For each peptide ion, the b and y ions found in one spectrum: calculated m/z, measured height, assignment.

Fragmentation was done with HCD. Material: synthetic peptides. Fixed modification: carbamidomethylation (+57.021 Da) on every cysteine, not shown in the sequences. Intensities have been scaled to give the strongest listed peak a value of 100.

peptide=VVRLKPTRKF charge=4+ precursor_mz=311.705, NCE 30
166.086	19	y1
225.645	3	y3 2+
276.169	3	y4 2+
294.181	4	y2
324.695	59	y5 2+
349.226	12	y8 3+
355.245	5	b3
382.249	100	y9 3+
450.282	19	y3
523.335	3	y8 2+
551.330	55	y4
648.383	89	y5

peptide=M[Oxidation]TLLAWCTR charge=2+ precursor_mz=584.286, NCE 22
175.119	4	y1
249.090	61	b2
276.167	6	y2
347.160	1	y5 2+
362.174	49	b3
403.703	1	y6 2+
436.197	26	y3
460.245	4	y7 2+
475.258	31	b4
546.296	17	b5
622.277	63	y4
693.314	100	y5
732.375	5	b6
806.398	90	y6
892.406	2	b7
919.482	45	y7
993.453	1	b8
1020.530	7	y8

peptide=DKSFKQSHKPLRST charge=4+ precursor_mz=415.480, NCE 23
120.066	15	y1
244.129	6	b2
287.171	62	y5 2+
303.666	4	b5 2+
351.219	10	y6 2+
351.865	7	y9 3+
362.861	100	b9 3+
363.199	69	y3
395.212	13	b10 3+
463.264	23	y8 2+
472.597	62	y12 3+
476.283	7	y4
478.230	7	b4
479.741	12	b8 2+
513.951	6	b13 3+
515.295	4	y13 3+
527.294	28	y9 2+
543.788	29	b9 2+
573.336	82	y5
606.325	7	b5

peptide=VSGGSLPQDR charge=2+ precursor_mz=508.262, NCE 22
175.119	7	y1
187.108	49	b2
290.146	4	y2
301.151	10	b4
388.183	8	b5
415.212	17	y8 2+
418.204	5	y3
458.728	39	y9 2+
501.267	27	b6
515.257	100	y4
628.341	17	y5
715.373	14	y6
772.395	14	y7
829.416	73	y8
916.448	36	y9